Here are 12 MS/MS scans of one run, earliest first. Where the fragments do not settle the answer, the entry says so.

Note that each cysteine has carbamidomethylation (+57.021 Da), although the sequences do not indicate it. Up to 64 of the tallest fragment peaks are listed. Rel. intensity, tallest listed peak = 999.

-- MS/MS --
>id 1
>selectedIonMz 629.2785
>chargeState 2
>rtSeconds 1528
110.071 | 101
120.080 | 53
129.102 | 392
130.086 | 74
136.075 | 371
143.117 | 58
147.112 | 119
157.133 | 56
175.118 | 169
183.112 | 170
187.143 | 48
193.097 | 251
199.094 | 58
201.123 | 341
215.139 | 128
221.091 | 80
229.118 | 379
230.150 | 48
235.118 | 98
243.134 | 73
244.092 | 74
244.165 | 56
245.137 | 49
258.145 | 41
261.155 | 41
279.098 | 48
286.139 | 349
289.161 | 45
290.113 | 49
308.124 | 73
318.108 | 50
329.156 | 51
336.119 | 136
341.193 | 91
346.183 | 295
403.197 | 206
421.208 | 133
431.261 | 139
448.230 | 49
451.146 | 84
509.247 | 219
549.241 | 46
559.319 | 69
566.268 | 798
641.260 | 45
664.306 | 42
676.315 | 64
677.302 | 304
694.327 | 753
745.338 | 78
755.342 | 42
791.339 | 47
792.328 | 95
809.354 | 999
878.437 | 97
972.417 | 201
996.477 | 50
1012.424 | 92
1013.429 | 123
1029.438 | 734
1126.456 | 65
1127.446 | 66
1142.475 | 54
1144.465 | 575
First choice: LDGYDQGYGNR
Probability: 0.99
Competing matches: none
Ion assignments: 175.118 = y1+, 289.161 = y2+, 346.183 = y3+, 509.247 = y4+, 566.268 = y5+, 694.327 = y6+, 809.354 = y7+, 972.417 = y8+, 1029.438 = y9+, 1144.465 = y10+, 229.118 = b2+, 286.139 = b3+, 329.156 = y3-NH3+, 549.241 = y5-NH3+, 677.302 = y6-NH3+, 791.339 = y7-H2O+, 792.328 = y7-NH3+, 1126.456 = y10-H2O+, 1127.446 = y10-NH3+, 201.123 = a2+, 258.145 = a3+, 193.097 = int. GY-CO, 221.091 = int. GY, 244.092 = int. DQ, 279.098 = int. YD, 336.119 = int. DGY, 451.146 = int. DGYD, 136.075 = imm(Y)

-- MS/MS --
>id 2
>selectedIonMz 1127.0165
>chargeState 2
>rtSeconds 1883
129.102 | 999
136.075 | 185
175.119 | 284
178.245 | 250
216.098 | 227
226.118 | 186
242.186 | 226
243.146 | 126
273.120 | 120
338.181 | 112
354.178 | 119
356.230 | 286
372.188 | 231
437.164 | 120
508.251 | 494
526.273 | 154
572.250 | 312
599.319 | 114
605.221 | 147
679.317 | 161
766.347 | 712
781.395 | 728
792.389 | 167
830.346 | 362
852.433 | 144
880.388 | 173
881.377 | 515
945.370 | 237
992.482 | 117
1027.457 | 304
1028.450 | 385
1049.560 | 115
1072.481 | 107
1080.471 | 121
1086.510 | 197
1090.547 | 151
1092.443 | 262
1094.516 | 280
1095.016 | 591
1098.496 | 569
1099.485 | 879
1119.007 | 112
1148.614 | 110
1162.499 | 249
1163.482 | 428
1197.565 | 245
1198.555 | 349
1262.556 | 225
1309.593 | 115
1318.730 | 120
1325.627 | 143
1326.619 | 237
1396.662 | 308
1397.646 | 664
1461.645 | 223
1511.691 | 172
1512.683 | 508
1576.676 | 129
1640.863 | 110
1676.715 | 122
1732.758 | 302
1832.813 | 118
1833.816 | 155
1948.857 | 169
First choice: LKNTGYDAQVAFN(+0.98)SGNSM(+15.99)YR
Probability: 0.98
Competing matches: none
Ion assignments: 175.119 = y1+, 338.181 = y2+, 572.250 = y4+, 830.346 = y7+, 945.370 = y8+, 1092.443 = y9+, 1163.482 = y10+, 1262.556 = y11+, 1461.645 = y13+, 1576.676 = y14+, 242.186 = b2+, 356.230 = b3+, 792.389 = b7+, 1090.547 = b10+, 508.251 = y4-CH4SO+, 679.317 = y6-CH4SO+, 766.347 = y7-CH4SO+, 881.377 = y8-CH4SO+, 1028.450 = y9-CH4SO+, 1099.485 = y10-CH4SO+, 1198.555 = y11-CH4SO+, 1397.646 = y13-CH4SO+, 1732.758 = y16-CH4SO+, 1833.816 = y17-CH4SO+, 1095.016 = precursor-CH4SO++, 273.120 = int. NTG, 437.164 = int. TGYD, 136.075 = imm(Y)

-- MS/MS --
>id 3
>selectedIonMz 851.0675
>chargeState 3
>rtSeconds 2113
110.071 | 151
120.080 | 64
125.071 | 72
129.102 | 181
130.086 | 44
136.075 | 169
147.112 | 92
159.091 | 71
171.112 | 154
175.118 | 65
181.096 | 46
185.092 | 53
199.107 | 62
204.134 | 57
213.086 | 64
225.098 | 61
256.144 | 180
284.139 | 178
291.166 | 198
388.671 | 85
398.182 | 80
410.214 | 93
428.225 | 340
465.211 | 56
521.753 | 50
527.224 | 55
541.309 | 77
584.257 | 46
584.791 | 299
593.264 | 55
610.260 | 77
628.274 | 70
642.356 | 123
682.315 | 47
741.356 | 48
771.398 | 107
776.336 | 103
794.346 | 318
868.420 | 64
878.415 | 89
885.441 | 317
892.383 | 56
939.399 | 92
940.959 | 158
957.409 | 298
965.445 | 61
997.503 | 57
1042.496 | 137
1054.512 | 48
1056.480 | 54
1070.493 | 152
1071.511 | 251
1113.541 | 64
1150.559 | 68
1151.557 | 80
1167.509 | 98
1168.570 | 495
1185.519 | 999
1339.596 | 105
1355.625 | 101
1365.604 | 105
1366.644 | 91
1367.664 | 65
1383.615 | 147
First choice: unidentified

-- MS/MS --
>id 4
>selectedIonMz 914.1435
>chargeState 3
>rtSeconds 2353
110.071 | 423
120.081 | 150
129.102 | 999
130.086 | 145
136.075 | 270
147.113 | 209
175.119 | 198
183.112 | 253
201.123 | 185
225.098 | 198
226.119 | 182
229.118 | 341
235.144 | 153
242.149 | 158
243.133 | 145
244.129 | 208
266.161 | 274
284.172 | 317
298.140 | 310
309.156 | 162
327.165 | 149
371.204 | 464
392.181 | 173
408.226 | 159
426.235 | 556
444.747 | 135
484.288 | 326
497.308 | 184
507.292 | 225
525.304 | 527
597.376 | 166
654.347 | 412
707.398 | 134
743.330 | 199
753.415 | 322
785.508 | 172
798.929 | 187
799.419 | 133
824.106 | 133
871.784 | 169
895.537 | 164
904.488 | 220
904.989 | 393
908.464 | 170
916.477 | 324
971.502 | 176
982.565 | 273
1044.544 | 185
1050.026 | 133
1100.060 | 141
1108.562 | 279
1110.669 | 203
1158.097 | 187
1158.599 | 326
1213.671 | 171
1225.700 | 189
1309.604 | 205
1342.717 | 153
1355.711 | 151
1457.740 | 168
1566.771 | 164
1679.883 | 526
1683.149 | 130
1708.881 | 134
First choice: (+26.02)-VGDKVEVYVENQEDKSGQLILSHK
Probability: 0.90
Competing matches: none
Ion assignments: 147.113 = y1+, 284.172 = y2+, 371.204 = y3+, 484.288 = y4+, 597.376 = y5+, 895.537 = y8+, 982.565 = y9+, 1110.669 = y10+, 1225.700 = y11+, 798.929 = y14++, 1108.562 = y19++, 1158.097 = y20++, 183.112 = b2+, 298.140 = b3+, 426.235 = b4+, 525.304 = b5+, 654.347 = b6+, 753.415 = b7+, 916.477 = b8+, 129.102 = y1-H2O+, 130.086 = y1-NH3+, 266.161 = y2-H2O+, 1100.060 = y19-NH3++, 408.226 = b4-H2O+, 507.292 = b5-H2O+, 497.308 = a5+, 908.464 = precursor-NH3+++, 201.123 = int. LS, 225.098 = int. SH, 229.118 = int. VE, 242.149 = int. QL, 244.129 = int. DK, 392.181 = int. EVY, 110.071 = imm(H), 136.075 = imm(Y), 1158.599 = y20++ iso1

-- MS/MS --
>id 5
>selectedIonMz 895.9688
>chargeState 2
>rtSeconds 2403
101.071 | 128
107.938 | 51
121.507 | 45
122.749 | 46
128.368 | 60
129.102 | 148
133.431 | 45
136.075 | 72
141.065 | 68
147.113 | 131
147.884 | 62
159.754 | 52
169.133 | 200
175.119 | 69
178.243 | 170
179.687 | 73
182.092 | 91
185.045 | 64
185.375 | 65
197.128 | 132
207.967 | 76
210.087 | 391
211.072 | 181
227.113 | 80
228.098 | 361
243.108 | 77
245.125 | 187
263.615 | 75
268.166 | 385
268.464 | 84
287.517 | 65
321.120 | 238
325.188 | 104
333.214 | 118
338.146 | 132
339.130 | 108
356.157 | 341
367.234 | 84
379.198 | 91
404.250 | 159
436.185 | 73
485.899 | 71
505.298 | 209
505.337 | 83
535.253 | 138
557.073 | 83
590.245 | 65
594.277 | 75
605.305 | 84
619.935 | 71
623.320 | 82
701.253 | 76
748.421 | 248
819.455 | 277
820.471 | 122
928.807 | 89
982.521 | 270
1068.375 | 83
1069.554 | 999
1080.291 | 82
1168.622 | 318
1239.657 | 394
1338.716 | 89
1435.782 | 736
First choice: no reliable match

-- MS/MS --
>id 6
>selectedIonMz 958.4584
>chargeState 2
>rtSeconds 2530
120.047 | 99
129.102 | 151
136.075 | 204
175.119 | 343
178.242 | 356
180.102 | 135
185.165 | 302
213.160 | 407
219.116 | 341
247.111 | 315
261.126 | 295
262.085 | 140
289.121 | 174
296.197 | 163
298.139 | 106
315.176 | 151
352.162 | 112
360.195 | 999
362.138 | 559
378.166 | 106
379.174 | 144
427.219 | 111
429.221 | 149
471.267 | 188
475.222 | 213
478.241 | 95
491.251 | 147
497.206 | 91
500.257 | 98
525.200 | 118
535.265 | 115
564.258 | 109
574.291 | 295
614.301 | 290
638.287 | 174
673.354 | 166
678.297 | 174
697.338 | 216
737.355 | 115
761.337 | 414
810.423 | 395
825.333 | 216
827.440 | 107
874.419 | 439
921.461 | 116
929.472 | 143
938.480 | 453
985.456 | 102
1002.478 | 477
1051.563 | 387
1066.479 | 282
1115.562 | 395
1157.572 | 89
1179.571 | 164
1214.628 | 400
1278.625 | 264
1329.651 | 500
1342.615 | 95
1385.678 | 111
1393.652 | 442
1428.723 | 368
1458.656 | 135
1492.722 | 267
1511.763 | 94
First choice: VLM(+15.99)VDYLQLM(+31.99)NANGMR
Probability: 0.30
Competing matches: VLM(+15.99)VDYLQLMNANGM(+31.99)R 0.10
The fragments leave the site open.
Ion assignments (first sequence): 175.119 = y1+, 825.333 = y7+, 1066.479 = y9+, 1179.571 = y10+, 1342.615 = y11+, 213.160 = b2+, 360.195 = b3+, 574.291 = b5+, 737.355 = b6+, 296.197 = b3-CH4SO+, 673.354 = b6-CH4SO+, 185.165 = a2+, 362.138 = int. M(+15.99)VD, 378.166 = int. VDY, 475.222 = int. LM(+15.99)VD, 491.251 = int. VDYL, 525.200 = int. M(+15.99)VDY, 136.075 = imm(Y)

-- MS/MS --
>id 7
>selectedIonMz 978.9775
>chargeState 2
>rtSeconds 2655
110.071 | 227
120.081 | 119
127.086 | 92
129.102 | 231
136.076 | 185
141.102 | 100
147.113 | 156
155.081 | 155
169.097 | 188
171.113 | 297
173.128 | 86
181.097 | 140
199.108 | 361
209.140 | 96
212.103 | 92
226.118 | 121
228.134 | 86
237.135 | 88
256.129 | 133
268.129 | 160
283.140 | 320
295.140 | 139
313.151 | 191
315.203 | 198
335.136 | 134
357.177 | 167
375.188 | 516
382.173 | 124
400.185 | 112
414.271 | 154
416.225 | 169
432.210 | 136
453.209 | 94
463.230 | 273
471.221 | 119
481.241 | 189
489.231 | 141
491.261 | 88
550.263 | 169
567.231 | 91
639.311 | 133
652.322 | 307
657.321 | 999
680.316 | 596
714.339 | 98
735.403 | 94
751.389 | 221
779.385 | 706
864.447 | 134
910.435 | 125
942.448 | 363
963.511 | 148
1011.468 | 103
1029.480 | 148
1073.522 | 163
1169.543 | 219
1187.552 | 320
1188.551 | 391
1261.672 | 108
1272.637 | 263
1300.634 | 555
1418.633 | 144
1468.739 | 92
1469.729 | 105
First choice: IDAGWHVYSTGLPAGGPTSA
Probability: 0.99
Competing matches: none
Ion assignments: 375.188 = y4+, 432.210 = y5+, 489.231 = y6+, 657.321 = y8+, 357.177 = b4+, 680.316 = b6+, 779.385 = b7+, 942.448 = b8+, 1029.480 = b9+, 1187.552 = b11+, 1300.634 = b12+, 471.221 = y6-H2O+, 639.311 = y8-H2O+, 1011.468 = b9-H2O+, 1169.543 = b11-H2O+, 652.322 = a6+, 751.389 = a7+, 1272.637 = a12+, 127.086 = int. GP-CO, 141.102 = int. PA-CO, 155.081 = int. GP, 169.097 = int. PA, 171.113 = int. GL, 181.097 = int. PT-H2O, 199.108 = int. PT, 209.140 = int. HV-CO, 212.103 = int. GGP, 226.118 = int. PAG, 237.135 = int. HV, 256.129 = int. GPT, 283.140 = int. PAGG, 313.151 = int. GGPT, 481.241 = int. PAGGPT, 110.071 = imm(H), 136.076 = imm(Y), 1188.551 = b11+ iso1

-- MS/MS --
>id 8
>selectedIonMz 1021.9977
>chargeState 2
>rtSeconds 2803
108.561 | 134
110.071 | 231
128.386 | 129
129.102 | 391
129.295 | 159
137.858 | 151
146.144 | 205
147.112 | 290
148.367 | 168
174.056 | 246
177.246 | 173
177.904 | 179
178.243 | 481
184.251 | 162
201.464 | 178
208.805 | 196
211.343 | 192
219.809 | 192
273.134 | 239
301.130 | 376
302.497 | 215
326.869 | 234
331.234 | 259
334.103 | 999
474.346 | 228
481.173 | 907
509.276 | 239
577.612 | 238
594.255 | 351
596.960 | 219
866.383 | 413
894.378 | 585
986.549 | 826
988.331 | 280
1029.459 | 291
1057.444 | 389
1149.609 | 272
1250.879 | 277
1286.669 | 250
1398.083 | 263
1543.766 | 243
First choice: DW(+31.99)FLYHYPSATAVELAK
Probability: 0.90
Competing matches: none
Ion assignments: 147.112 = y1+, 331.234 = y3+, 986.549 = y10+, 1149.609 = y11+, 1286.669 = y12+, 334.103 = b2+, 481.173 = b3+, 594.255 = b4+, 894.378 = b6+, 1057.444 = b7+, 129.102 = y1-H2O+, 866.383 = a6+, 273.134 = int. YH-CO, 301.130 = int. YH, 110.071 = imm(H)

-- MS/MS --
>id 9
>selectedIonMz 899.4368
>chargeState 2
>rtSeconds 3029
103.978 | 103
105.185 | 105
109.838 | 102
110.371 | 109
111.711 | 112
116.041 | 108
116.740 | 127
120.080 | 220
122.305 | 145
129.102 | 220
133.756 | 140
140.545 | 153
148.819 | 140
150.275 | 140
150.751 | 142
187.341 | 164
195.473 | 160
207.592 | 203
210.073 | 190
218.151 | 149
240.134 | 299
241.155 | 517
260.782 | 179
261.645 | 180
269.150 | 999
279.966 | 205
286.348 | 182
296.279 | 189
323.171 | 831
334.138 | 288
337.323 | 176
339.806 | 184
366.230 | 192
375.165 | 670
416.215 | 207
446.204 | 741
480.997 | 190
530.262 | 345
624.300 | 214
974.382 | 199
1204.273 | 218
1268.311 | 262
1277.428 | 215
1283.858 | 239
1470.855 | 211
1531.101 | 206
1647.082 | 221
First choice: (+26.02)-LEFNINSTTGAFTNDK
Probability: 0.40
Competing matches: none
Ion assignments: 624.300 = y5+, 269.150 = b2+, 416.215 = b3+, 530.262 = b4+, 129.102 = y1-H2O+, 241.155 = a2+, 120.080 = imm(F)

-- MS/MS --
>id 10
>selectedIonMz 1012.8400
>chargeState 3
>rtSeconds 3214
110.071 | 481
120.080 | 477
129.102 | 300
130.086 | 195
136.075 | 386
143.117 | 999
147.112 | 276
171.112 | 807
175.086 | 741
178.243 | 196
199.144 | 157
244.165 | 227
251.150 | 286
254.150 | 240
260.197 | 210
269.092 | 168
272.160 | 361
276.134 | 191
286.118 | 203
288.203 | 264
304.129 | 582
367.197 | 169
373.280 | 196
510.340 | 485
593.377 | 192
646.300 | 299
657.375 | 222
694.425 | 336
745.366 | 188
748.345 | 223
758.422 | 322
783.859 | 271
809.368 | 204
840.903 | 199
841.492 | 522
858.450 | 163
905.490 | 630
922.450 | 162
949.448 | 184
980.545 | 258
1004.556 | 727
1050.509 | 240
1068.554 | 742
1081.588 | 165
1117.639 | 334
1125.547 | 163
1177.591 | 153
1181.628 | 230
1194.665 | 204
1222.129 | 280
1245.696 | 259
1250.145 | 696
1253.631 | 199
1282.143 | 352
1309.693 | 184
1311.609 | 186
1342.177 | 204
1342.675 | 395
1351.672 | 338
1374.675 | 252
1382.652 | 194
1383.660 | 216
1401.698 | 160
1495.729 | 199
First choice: GLTW(+15.99)GGSFFRPEATGFGALYFTM(+15.99)HLLK
Probability: 0.90
Competing matches: none
Ion assignments: 147.112 = y1+, 260.197 = y2+, 373.280 = y3+, 510.340 = y4+, 657.375 = y5+, 758.422 = y6+, 905.490 = y7+, 1068.554 = y8+, 1181.628 = y9+, 1309.693 = y11+, 1253.631 = y22++, 1282.143 = y23++, 922.450 = y24+++, 171.112 = b2+, 272.160 = b3+, 1125.547 = b10+, 129.102 = y1-H2O+, 130.086 = y1-NH3+, 593.377 = y5-CH4SO+, 694.425 = y6-CH4SO+, 841.492 = y7-CH4SO+, 1004.556 = y8-CH4SO+, 1117.639 = y9-CH4SO+, 1245.696 = y11-CH4SO+, 1250.145 = y23-CH4SO++, 1374.675 = y24-NH3++, 254.150 = b3-H2O+, 143.117 = a2+, 244.165 = a3+, 251.150 = int. HL, 276.134 = int. FGA, 286.118 = int. TW(+15.99)-H2O, 304.129 = int. TW(+15.99), 110.071 = imm(H), 120.080 = imm(F), 136.075 = imm(Y)

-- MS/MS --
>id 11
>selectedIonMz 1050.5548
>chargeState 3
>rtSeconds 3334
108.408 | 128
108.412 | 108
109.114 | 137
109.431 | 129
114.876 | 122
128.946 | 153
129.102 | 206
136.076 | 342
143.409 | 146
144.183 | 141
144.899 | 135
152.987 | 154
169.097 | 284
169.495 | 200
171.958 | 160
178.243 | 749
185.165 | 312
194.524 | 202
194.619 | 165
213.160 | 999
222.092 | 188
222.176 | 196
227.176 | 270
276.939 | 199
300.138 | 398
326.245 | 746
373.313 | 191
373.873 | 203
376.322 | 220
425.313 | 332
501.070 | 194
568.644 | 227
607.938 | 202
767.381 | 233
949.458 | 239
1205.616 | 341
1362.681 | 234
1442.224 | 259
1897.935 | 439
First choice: VLLVVDTPAMLVPLDEYREQDVETLYK selected as M+1
Probability: 0.60
Competing matches: none
Ion assignments: 1897.935 = y15+, 949.458 = y15++, 1362.681 = y23++, 213.160 = b2+, 326.245 = b3+, 425.313 = b4+, 129.102 = y1-H2O+, 185.165 = a2+, 300.138 = int. PAM, 136.076 = imm(Y)

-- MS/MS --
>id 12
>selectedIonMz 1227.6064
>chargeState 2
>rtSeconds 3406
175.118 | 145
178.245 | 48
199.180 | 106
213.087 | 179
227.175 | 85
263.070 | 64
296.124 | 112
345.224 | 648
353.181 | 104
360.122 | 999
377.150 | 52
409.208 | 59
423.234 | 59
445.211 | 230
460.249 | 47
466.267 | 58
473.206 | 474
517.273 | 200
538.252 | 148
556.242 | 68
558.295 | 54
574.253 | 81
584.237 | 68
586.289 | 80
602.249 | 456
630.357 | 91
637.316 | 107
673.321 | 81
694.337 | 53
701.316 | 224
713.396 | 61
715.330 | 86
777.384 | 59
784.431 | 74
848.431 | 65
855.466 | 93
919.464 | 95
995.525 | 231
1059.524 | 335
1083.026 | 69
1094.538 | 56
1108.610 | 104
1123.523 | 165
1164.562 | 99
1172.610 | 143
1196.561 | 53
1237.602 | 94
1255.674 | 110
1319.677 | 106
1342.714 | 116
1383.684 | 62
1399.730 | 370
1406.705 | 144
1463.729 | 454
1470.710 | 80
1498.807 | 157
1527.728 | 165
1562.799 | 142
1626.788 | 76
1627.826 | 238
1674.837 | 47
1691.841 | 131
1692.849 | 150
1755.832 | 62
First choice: ILPDM(+15.99)IEVGSFIGM(+31.99)AAMIGDGIR
Probability: 0.45
Competing matches: ILPDM(+15.99)IEVGSFIGMAAM(+31.99)IGDGIR 0.40
The fragments leave the site open.
Ion assignments (first sequence): 175.118 = y1+, 345.224 = y3+, 460.249 = y4+, 517.273 = y5+, 630.357 = y6+, 1123.523 = y11+, 1383.684 = y13+, 1470.710 = y14+, 1527.728 = y15+, 1626.788 = y16+, 1755.832 = y17+, 227.175 = b2+, 586.289 = b5+, 199.180 = a2+, 558.295 = a5+, 360.122 = int. PDM(+15.99), 473.206 = int. LPDM(+15.99), 602.249 = int. PDM(+15.99)IE, 701.316 = int. PDM(+15.99)IEV

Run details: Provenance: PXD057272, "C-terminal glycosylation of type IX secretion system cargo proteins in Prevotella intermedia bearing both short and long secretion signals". organism=Prevotella intermedia ATCC 25611 = DSM 20706. Recorded for this sample: strain: ATCC 25611; medium: brain-heart infusion and tryptic soy broth with hemin, vitamin K and cysteine; time: 24 h growth. Proteins were cut into peptides with trypsin. The instrument used was Orbitrap Fusion Lumos.